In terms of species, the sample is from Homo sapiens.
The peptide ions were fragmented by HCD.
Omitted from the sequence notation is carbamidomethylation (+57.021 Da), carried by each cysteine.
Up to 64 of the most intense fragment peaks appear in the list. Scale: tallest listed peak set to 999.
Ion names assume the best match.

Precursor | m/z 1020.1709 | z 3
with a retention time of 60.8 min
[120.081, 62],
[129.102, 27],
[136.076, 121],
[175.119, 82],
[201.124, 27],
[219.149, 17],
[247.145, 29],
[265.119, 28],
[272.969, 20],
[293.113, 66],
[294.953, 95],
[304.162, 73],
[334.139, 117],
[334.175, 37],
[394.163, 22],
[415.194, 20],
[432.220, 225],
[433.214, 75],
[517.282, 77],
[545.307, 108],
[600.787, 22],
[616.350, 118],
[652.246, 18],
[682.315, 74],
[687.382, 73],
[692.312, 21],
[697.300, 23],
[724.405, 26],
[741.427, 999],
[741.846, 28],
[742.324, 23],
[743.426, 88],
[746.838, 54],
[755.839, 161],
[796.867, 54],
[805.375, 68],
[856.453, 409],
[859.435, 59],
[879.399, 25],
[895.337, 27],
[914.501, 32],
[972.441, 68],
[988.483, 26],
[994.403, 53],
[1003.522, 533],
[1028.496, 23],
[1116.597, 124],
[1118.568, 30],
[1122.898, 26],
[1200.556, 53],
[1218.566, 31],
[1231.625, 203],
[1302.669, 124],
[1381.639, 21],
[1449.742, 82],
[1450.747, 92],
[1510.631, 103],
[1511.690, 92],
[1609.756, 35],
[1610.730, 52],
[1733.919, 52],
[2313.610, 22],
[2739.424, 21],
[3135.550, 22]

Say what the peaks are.
175.12 y1 +R, 304.16 y2 +E, 432.22 y3 +Q, 545.31 y4 +I, 741.43 y6 +PV, 856.45 y7 +D, 1003.52 y8 +F, 1116.60 y9 +L, 1231.63 y10 +D, 1302.67 y11 +A, 1449.74 y12 +F, 517.28 b5, 616.35 b6 +V, 687.38 b7 +A, 859.44 b9 +GD, 988.48 b10 +E, 1218.57 b12 +ET, 1381.64 b13 +Y, 755.84 b14^2 +E, 1609.76 b15 +V, 805.38 b15^2, 415.19 y3-17, 724.41 y6-17, 1200.56 b12-18, 600.79 b12-18^2, 682.32 b13-18^2, 746.84 b14-18^2, 796.87 b15-17^2, 201.12 TV internal, 219.15 VF-28 internal, 247.15 VF internal, 265.12 TY internal, 293.11 YE internal, 334.14 FAD internal, 394.16 ETY internal, 120.08 imm F, 136.08 imm Y, 1450.75 y12+i

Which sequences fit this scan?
{"KTVGMVAGDEETYEVFADLFDPVIQER": "almost certain"}

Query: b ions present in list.
b5, b6, b7, b9, b10, b12, b13, b14 and b15.

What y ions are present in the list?
y1, y2, y3, y4, y6, y7, y8, y9, y10, y11 and y12.